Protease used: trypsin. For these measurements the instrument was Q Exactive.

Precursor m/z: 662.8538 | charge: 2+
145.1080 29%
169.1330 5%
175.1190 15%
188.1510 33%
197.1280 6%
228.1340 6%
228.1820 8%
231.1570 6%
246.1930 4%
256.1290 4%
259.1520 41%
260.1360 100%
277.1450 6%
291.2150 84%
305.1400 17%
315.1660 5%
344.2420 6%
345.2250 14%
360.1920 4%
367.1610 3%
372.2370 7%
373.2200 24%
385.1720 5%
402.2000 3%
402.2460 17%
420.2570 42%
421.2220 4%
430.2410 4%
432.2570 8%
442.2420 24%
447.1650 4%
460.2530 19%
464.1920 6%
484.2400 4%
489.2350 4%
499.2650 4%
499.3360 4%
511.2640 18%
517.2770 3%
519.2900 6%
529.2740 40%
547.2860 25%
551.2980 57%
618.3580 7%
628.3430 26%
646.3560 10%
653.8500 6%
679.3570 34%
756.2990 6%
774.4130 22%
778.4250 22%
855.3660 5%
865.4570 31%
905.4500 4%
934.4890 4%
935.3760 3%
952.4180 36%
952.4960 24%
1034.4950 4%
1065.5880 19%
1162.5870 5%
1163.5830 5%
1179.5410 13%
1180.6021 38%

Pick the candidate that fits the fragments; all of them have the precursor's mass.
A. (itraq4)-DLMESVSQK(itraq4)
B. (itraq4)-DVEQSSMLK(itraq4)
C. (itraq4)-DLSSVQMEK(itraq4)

Choice C ((itraq4)-DLSSVQMEK(itraq4)). Matched b and y ions: 6 for A, 4 for B and 15 for C.

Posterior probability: 99%
Peaks accounted for: 145.11 intact tag, 228.13 internal-VQ, 260.14 b_1, 291.22 y_1, 315.17 internal-SVQ, 345.23 a_2, 373.22 b_2, 402.20 internal-SSVQ, 402.25 y_2-H2O, 420.26 y_2, 432.26 a_3, 442.24 b_3-H2O, 460.25 b_3, 519.29 a_4, 529.27 b_4-H2O, 547.29 b_4, 551.30 y_3, 618.36 a_5, 628.34 b_5-H2O, 646.36 b_5, 653.85 precursor-H2O^2, 679.36 y_4, 774.41 b_6, 778.43 y_5, 865.46 y_6, 905.45 b_7, 952.50 y_7, 1034.50 b_8